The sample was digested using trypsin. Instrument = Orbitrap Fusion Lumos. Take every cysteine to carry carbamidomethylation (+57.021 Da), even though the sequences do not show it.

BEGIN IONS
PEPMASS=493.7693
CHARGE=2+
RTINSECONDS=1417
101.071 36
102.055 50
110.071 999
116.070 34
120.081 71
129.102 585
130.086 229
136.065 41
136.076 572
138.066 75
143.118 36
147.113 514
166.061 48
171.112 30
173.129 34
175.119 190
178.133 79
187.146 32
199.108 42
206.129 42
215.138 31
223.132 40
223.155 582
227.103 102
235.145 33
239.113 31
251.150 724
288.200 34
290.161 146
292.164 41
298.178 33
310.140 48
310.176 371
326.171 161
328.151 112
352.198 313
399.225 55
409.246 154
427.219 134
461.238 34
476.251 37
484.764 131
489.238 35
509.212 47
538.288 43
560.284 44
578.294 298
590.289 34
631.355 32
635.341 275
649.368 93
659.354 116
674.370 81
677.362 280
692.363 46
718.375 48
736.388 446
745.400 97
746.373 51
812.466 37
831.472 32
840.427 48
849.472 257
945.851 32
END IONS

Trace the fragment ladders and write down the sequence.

In neutral form, the 2+ precursor at m/z 493.7693 has a mass of 985.524 Da.

The y series is read from the C-terminus and starts from water plus a proton (19.018):
y1 147.113: +128.095 = K
y2 310.176: +163.063 = Y
y3 409.246: +99.070 = V
y4 538.288: +129.042 = E
y5 635.341: +97.053 = P
y6 736.388: +101.047 = T
y7 849.472: +113.084 = L/I
Subtracting the last y ion from MH+: 137.06 = H

Series: b; read from: N-terminus; start: a proton (1.007):
b2 251.150: +250.143 = a gap that may be H + L/I (this step gives no order)
b3 352.198: +101.048 = T
b5 578.294: +226.096 = a gap that may be E + P (this step gives no order)
b6 677.362: +99.068 = V
b7 840.427: +163.065 = Y
What is left from the last b ion to MH+ less water: 128.09 = K

HLTPEVYK is the matched peptide, and its calculated mass is 985.523 Da. Note that the steps do not separate L from I.

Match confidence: 0.99
Fragment matches: Imm-E 102.055; Imm-H 110.071; y_1-H2O 129.102; y_1-NH3 130.086; Imm-Y 136.076; y_1 147.113; int TP-CO 171.112; int TP 199.108; int LT 215.138; a_2 223.155; int PE 227.103; b_2 251.150; y_2-H2O 292.164; int TPE-H2O 310.140; y_2 310.176; int PEV 326.171; int TPE 328.151; b_3 352.198; y_3 409.246; int TPEV 427.219; parent-H2O++ 484.764; int PEVY 489.238; y_4 538.288; b_5-H2O 560.284; b_5 578.294; y_5 635.341; a_6 649.368; b_6-H2O 659.354; b_6 677.362; y_6-H2O 718.375; y_6 736.388; b_7 840.427; y_7 849.472